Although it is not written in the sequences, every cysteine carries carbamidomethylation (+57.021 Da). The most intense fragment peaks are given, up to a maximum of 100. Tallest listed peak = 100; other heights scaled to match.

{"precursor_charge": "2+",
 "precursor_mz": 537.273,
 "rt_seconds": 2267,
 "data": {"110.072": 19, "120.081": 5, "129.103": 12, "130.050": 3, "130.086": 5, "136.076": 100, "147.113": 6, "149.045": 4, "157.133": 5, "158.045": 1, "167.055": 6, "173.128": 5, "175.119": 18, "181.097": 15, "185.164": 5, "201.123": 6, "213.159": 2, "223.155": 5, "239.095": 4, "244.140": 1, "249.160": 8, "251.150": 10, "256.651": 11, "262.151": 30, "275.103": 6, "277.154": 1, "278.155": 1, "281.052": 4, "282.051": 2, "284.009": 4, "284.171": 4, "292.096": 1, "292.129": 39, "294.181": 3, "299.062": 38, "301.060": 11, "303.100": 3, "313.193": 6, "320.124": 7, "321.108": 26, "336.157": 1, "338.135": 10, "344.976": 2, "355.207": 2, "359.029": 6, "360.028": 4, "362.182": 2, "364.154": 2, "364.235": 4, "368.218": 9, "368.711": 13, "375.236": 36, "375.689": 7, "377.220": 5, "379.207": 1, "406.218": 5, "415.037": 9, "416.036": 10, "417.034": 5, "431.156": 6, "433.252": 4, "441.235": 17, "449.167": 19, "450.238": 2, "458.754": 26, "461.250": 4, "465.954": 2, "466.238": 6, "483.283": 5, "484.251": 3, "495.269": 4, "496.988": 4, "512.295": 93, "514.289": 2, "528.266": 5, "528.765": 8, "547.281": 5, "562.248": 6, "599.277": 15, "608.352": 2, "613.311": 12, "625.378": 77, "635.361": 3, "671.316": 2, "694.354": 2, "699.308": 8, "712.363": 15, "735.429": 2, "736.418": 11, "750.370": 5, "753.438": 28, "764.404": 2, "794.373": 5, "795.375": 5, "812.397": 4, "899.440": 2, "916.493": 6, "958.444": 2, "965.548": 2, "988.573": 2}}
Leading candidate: [+42.0106]-DYQLHISR
Estimated confidence: confident, 99%
Modifications: acetylation on the N-terminus; Elemental formula: C47H72N14O15; Matched intensity: 65%; Bonds covered: 7 of 7
Fragment matches:
* 136.076 = Imm-Y
* 512.295 = y4+
* 625.378 = y5+
* 292.129 = YQ internal
* 375.236 = y3+
* 262.151 = y2+
* 753.438 = y6+
* 458.754 = y7++
* 321.108 = b2+
* 449.167 = b3+
* 110.072 = Imm-H
* 175.119 = y1+
* 368.711 = y6-NH3++
* 256.651 = y4++
* 736.418 = y6-NH3+
* 251.150 = LH internal
* 368.218 = y6-H2O++
* 699.308 = b5+
* 916.493 = y7+
* 562.248 = b4+
* 313.193 = y5++
* 431.156 = b3-H2O+
* 201.123 = IS internal
* 223.155 = LH-CO internal
* 795.375 = b6-NH3+
* 173.128 = IS-CO internal
* 528.266 = p-H2O++
* 377.220 = y6++
* 495.269 = y4-NH3+
* 812.397 = b6+
* 364.235 = LHI internal
* 130.050 = a1+
* 303.100 = b2-H2O+
* 450.238 = y7-NH3++
* 735.429 = y6-H2O+
* 671.316 = a5+
* 608.352 = y5-NH3+
* 379.207 = QLH internal
* 244.140 = y2-H2O+
* 158.045 = b1+

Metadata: In terms of species, the sample is from Homo sapiens. Digestion enzyme: trypsin. Fragmented by HCD.